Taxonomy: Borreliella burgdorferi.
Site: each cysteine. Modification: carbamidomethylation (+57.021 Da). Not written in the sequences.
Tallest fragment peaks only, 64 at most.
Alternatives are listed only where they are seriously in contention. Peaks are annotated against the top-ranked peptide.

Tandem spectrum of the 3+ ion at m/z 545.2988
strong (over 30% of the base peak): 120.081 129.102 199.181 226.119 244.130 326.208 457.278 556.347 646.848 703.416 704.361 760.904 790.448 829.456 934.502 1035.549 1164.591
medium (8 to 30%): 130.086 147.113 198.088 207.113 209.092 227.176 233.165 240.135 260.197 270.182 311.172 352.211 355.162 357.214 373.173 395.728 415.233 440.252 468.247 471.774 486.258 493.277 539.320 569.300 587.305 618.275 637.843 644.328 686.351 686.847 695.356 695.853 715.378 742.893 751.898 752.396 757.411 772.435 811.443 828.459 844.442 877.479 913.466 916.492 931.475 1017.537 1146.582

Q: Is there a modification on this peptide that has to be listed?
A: Yes, report deamidation on N3 and deamidation on N11.

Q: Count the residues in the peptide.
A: The peptide is 13 residues long.

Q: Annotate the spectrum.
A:
120.081	imm. F
199.181	a2
227.176	b2
357.214	internal-IN[Deamidated]K
637.843	y10-H2O++
646.848	y10++
695.356	y11-H2O++
695.853	y11-NH3++
704.361	y11++
742.893	b12-H2O++
751.898	b12++
752.396	y12-NH3++
760.904	y12++
1146.582	y9-H2O
1164.591	y9

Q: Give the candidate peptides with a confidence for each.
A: LIN[Deamidated]KFYFFIIN[Deamidated]SI
How sure: 0.98

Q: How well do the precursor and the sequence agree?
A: Taking 545.3007 as the calculated m/z, the error equals -3.5 ppm.

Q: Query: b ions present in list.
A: b2 and b12.

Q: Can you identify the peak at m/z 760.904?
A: At m/z 760.904 the ion is y12++, which denotes the last 12 residues (INKFYFFIINSI), charge 2+.

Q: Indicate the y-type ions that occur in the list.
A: y9, y10, y11 and y12.